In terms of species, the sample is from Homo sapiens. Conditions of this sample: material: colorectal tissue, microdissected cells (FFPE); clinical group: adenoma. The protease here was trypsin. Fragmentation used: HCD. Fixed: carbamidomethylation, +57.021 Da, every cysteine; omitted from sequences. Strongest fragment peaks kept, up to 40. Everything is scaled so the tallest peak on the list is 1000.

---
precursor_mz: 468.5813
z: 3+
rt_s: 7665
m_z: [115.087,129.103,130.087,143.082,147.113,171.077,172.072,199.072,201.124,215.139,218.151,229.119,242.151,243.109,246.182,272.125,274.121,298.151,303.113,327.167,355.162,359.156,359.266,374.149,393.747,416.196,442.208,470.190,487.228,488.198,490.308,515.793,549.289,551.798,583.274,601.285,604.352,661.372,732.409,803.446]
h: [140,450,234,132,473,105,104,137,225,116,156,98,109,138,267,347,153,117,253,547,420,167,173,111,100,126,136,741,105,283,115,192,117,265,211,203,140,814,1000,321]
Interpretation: ESGVDIAAGNMLVK, almost certain
Modified residues: none; Molecular formula: C59H102N16O21S; Theoretical neutral mass: 1402.7126 Da; Share of listed intensity explained: 78%; Taxon: Homo sapiens
Peak identities: int. AA-CO 115.087 | y1-H2O 129.103 | y1-NH3 130.087 | int. AA 143.082 | y1 147.113 | int. GN 172.072 | b2-H2O 199.072 | int. DI-CO 201.124 | int. DI 229.119 | int. AGN 243.109 | y2 246.182 | int. GVD 272.125 | int. GNM 303.113 | b4-H2O 355.162 | int. SGVD 359.156 | y3 359.266 | int. AGNM 374.149 | int. GNML 416.196 | b5-H2O 470.190 | b5 488.198 | y4 490.308 | b6-H2O 583.274 | b6 601.285 | y5 604.352 | y6 661.372 | y7 732.409 | y8 803.446